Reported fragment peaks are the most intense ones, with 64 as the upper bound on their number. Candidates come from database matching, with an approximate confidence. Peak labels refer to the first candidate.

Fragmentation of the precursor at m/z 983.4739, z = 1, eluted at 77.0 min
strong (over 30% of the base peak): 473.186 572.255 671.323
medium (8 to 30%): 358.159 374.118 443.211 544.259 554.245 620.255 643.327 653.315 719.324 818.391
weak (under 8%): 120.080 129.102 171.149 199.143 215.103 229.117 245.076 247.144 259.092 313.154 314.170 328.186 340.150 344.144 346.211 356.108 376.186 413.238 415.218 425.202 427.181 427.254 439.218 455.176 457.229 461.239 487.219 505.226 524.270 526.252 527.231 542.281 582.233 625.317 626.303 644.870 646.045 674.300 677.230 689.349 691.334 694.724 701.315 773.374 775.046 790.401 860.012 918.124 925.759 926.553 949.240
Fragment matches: [(313.154, "y2"), (199.143, "b2"), (314.170, "b3"), (443.211, "b4"), (572.255, "b5"), (671.323, "b6"), (818.391, "b7"), (425.202, "b4-H2O"), (554.245, "b5-H2O"), (653.315, "b6-H2O"), (171.149, "a2"), (415.218, "a4"), (544.259, "a5"), (643.327, "a6"), (790.401, "a7"), (215.103, "int VD"), (229.117, "int EV"), (245.076, "int DE"), (247.144, "int VF"), (259.092, "int EE"), (340.150, "int EEV-H2O"), (344.144, "int VDE"), (356.108, "int DEE-H2O"), (358.159, "int EEV"), (374.118, "int DEE"), (376.186, "int EVF"), (473.186, "int VDEE"), (505.226, "int EEVF"), (120.080, "imm F")]
Possible sequences:
1. VVDEEVFF [near certain, 98%]
Calculated mass: 982.4648 Da; Error: +1.9 ppm; Cleavages seen: 6 of 7; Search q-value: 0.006; Protein: Cell cycle and apoptosis regulator protein 2 (CCAR2, Q8N163); Location: 71-78; Taxon: Homo sapiens; Precursor neutral mass: 982.467 Da; Residues the ladder does not order: none

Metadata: The sample was obtained from Homo sapiens. There was no protease digestion in this experiment. Source instrument: Orbitrap Fusion Lumos.